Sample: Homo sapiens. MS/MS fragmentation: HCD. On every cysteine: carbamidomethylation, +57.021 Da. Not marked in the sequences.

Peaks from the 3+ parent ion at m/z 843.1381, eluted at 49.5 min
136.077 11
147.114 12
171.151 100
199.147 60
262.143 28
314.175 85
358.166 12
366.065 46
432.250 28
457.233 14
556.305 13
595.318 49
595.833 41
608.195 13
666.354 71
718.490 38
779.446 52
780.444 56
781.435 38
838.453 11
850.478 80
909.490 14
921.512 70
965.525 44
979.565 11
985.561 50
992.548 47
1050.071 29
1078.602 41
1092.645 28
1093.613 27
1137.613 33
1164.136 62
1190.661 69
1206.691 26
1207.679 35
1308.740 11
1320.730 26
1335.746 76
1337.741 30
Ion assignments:
850.478 → y8
666.354 → y6
921.512 → y9
1190.661 → y12
779.446 → y7
595.318 → y5
992.548 → y10
595.833 → y12++
1207.679 → y23++
432.250 → y4
262.143 → y2
1093.613 → y11
147.114 → y1
358.166 → int IN(deam)E
136.077 → imm. Y
Leading candidate: ITGLNVLRIIN(deam)EPTAAAIAYGLDK, low, 50%; ITGLN(deam)VLRIINEPTAAAIAYGLDK, very low, 35%; ITGLNVLRIINEPTAAAIAYGLDK selected as M+1, very low, 5%
Source protein: Heat shock-related 70 kDa protein 2 (HSPA2, P54652)
Measured neutral mass: 2526.392 Da